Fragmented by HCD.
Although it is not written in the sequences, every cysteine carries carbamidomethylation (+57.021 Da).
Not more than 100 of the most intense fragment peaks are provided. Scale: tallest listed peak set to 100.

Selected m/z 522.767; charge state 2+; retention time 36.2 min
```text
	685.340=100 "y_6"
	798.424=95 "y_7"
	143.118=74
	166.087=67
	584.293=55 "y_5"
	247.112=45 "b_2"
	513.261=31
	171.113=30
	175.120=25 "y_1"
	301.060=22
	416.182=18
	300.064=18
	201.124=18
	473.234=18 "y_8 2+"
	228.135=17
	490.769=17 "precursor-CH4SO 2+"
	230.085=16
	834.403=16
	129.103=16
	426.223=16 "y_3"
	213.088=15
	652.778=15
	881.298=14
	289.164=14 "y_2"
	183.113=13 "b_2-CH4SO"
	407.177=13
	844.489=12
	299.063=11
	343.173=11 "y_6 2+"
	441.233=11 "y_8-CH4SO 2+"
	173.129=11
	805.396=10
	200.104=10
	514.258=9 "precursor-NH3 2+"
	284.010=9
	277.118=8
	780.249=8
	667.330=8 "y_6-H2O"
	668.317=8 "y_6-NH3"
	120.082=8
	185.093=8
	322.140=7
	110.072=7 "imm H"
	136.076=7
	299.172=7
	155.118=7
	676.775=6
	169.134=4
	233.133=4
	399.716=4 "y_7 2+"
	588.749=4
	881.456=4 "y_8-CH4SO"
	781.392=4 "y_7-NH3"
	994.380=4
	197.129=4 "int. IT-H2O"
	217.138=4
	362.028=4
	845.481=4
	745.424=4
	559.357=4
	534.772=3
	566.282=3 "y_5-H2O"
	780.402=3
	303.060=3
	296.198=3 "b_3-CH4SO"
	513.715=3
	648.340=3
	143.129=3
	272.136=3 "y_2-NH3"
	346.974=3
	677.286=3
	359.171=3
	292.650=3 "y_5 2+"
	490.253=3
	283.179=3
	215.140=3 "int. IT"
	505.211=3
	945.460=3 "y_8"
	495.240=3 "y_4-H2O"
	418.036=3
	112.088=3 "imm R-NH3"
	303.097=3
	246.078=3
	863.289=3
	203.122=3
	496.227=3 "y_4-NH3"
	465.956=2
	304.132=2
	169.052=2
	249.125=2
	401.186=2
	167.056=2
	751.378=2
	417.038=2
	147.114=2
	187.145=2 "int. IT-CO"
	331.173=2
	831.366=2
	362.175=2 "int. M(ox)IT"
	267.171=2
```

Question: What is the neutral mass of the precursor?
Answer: Using (m/z − 1.00728) × 2, the mass is 1043.519 Da.

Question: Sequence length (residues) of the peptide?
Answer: 9 residues long.

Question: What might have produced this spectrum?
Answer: VM(ox)ITASHNR
Assignment confidence: 99%